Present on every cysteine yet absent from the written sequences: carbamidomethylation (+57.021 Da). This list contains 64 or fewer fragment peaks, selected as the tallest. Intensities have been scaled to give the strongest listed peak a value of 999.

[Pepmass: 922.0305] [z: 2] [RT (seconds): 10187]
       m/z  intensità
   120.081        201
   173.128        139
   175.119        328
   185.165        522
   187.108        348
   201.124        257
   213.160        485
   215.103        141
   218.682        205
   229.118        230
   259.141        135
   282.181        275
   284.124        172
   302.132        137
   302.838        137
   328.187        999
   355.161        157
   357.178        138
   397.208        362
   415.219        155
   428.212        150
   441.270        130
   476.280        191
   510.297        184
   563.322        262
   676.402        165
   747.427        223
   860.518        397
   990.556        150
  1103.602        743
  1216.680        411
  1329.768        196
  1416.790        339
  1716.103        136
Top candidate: VLDVSLLNELAISSLTR (0.99)
Modified residues: none
Chemical formula: C81H143N21O27
Calculated mass: 1842.0462 Da
Error: +0.1 ppm
Explained intensity: 79%
Cleavages seen: 12 of 16
From protein: 7-cyano-7-deazaguanine synthase (queC, B4EU60)
Location: 60-76
Protein's organism: Proteus mirabilis
Measured neutral mass: 1842.046 Da
Residues whose order the peaks leave open: V1-L2, N8-E9, S14-T16
Identified fragments: 328.187: b3, 1103.602: y10, 185.165: a2, 213.160: b2, 1216.680: y11, 860.518: y8, 187.108: int(VS), 1416.790: y13, 175.119: y1, 563.322: y5, 201.124: int(SL), 229.118: int(LD), 747.427: y7, 1329.768: y12, 476.280: y4, 284.124: int(DVS-H2O), 676.402: y6, 415.219: int(LDVS), 428.212: int(NELA), 215.103: int(DV), 173.128: int(SL-CO), 357.178: int(LNE), 302.132: int(DVS), 259.141: y2-NH3

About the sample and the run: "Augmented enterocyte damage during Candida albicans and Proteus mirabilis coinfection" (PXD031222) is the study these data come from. Species listed for the study: Candida albicans and Proteus mirabilis HI4320. Proteolysis was carried out with trypsin. Data were collected on Q Exactive HF.